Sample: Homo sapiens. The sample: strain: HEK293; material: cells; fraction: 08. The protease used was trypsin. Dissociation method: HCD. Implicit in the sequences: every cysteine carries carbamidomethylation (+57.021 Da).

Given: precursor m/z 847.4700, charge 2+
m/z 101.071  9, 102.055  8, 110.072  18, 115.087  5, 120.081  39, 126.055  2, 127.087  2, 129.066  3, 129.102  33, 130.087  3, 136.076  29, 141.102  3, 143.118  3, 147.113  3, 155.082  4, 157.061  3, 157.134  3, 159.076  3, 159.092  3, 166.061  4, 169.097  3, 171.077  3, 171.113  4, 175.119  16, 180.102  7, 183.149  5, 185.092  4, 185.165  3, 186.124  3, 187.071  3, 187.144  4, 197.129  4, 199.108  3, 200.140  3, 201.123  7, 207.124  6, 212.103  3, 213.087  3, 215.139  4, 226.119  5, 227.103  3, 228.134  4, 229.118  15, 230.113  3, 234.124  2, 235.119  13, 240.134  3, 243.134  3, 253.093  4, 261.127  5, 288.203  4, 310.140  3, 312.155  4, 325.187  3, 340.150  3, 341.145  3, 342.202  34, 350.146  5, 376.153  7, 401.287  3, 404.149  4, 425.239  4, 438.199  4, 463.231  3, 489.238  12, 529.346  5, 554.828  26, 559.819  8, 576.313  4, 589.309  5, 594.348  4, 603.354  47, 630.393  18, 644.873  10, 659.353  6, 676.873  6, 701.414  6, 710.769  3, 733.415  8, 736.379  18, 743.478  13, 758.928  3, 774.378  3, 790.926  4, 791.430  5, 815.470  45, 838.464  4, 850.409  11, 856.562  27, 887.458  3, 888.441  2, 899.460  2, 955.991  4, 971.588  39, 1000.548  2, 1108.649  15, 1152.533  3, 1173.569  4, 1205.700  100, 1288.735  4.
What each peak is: {"175.119": "y1", "288.203": "y2", "401.287": "y3", "529.346": "y4", "630.393": "y5", "743.478": "y6", "856.562": "y7", "971.588": "y8", "1108.649": "y9", "554.828": "y9++", "1205.700": "y10", "603.354": "y10++", "676.873": "y11++", "733.415": "y12++", "790.926": "y13++", "229.118": "b2", "342.202": "b3", "489.238": "b4", "594.348": "y10-H2O++", "1288.735": "y11-CH4SO", "644.873": "y11-CH4SO++", "701.414": "y12-CH4SO++", "758.928": "y13-CH4SO++", "425.239": "b4-CH4SO", "659.353": "b6-CH4SO", "774.378": "b7-CH4SO", "887.458": "b8-CH4SO", "1000.548": "b9-CH4SO", "201.123": "a2", "815.470": "p-CH4SO++", "838.464": "p-H2O++", "187.144": "internal IT-CO", "197.129": "internal IT-H2O", "207.124": "internal PH-CO", "212.103": "internal TQ-H2O", "215.139": "internal IT", "230.113": "internal TQ", "235.119": "internal PH", "253.093": "internal HD", "261.127": "internal LM[Oxidation]", "350.146": "internal PHD", "376.153": "internal DLM[Oxidation]", "463.231": "internal PHDL", "576.313": "internal PHDLI", "101.071": "immonium Q", "110.072": "immonium H", "791.430": "y13++ M+1"}
ID: IDLM[Oxidation]PHDLITQLLR
Assignment confidence: 0.99
Precursor error: +1.3 ppm
Matched intensity: 66%
Protein: Gamma-tubulin complex component 2 (TUBGCP2, Q9BSJ2)
Species: Homo sapiens
Observed mass: 1692.925 Da
Order taken from the database: none